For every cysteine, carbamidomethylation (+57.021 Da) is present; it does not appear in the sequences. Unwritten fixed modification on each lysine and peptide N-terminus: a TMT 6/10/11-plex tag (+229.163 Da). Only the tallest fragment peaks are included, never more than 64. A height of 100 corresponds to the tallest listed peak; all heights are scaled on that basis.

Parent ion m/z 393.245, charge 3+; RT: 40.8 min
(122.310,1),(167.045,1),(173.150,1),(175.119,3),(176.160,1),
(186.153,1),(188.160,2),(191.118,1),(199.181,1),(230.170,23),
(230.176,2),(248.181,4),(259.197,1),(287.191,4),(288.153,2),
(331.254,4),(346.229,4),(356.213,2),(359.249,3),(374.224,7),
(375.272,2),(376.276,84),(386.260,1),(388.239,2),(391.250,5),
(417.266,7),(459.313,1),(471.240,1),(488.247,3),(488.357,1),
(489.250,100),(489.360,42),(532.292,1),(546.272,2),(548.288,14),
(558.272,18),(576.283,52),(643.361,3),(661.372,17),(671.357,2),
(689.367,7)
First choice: GSDSLIK (confident)
Elemental formula: C46[13C]8H94N10[15N]2O16 | Matched intensity: 87% | Backbone bonds with an ion: 6 of 6 | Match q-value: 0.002
Peak labels:
(122.310,1) <unknown>,(167.045,1) <unknown>,(173.150,1) <unknown>,(175.119,3) <unknown>,(176.160,1) <unknown>,
(186.153,1) <unknown>,(188.160,2) <unknown>,(191.118,1) <unknown>,(199.181,1) <unknown>,(230.170,23) <intact tag>,
(230.176,2) <unknown>,(248.181,4) <unknown>,(259.197,1) <a1>,(287.191,4) <b1>,(288.153,2) <unknown>,
(331.254,4) <unknown>,(346.229,4) <a2>,(356.213,2) <b2-H2O>,(359.249,3) <y1-NH3>,(374.224,7) <b2>,
(375.272,2) <unknown>,(376.276,84) <y1>,(386.260,1) <unknown>,(388.239,2) <unknown>,(391.250,5) <unknown>,
(417.266,7) <unknown>,(459.313,1) <unknown>,(471.240,1) <b3-H2O>,(488.247,3) <unknown>,(488.357,1) <unknown>,
(489.250,100) <b3>,(489.360,42) <y2>,(532.292,1) <unknown>,(546.272,2) <unknown>,(548.288,14) <a4>,
(558.272,18) <b4-H2O>,(576.283,52) <b4>,(643.361,3) <unknown>,(661.372,17) <a5>,(671.357,2) <b5-H2O>,
(689.367,7) <b5>

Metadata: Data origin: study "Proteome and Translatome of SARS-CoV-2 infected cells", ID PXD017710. Derived from Homo sapiens. Methanol/chloroform precipitation, urea lysis, LysC/trypsin digestion, C18 SepPak desalting, TMT labelling, pooling, high-pH reversed-phase fractionation (8 fractions); Q Exactive HF. The sample: run type: fraction series; material: cells; fraction: 4. Cleavage enzyme: trypsin. The peptide ions were fragmented by HCD; the mass spectrometer was Q Exactive HF.